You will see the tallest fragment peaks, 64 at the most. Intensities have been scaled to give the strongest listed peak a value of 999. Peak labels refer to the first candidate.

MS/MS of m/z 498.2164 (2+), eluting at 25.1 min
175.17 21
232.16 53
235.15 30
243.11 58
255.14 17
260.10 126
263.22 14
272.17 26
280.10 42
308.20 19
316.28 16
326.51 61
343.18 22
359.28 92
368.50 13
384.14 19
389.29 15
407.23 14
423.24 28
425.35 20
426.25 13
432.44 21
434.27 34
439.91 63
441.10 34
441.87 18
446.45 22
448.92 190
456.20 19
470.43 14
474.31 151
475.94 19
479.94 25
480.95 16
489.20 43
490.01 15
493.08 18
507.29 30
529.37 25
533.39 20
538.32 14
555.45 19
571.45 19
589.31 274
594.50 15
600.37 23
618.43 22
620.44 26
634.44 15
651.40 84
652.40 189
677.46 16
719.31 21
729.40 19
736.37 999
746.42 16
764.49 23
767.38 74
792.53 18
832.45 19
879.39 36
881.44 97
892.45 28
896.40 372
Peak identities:
* 175.17 = y1 +R
* 272.17 = y2 +P
* 359.28 = y3 +S
* 474.31 = y4 +D
* 589.31 = y5 +D
* 736.37 = y6 +F
* 896.40 = y7 +C(cam)
* 448.92 = y7^2
* 260.10 = b2 +VC(cam)
* 719.31 = y6-NH3
* 879.39 = y7-NH3
* 232.16 = a2
* 489.20 = precursor-H2O^2
Peptide call: VC(cam)FDDSPR
Match confidence: firm
Monoisotopic mass: 994.4178 Da
Matched intensity: 61%
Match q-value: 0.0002
Measured neutral mass: 994.418 Da
Residues the ladder does not order: none

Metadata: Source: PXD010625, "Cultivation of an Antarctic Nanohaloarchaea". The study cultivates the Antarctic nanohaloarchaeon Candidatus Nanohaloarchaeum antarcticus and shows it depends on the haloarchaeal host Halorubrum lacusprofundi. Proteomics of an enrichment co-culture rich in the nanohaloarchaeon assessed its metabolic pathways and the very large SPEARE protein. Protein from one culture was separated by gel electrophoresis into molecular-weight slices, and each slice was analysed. The sample: run type: fraction series; organism: Candidatus Nanohaloarchaeum antarcticus with Halorubrum lacusprofundi (enrichment co-culture); material: cells (whole cell protein extract); extract: SDS-PAGE gel slice, in-gel trypsin digest; fraction: gel slice 95-175 kDa. Proteins were subjected to digestion with trypsin. Acquisition was done on Orbitrap Fusion Lumos. Fragment masses are of low resolution, good to about 0.5 m/z.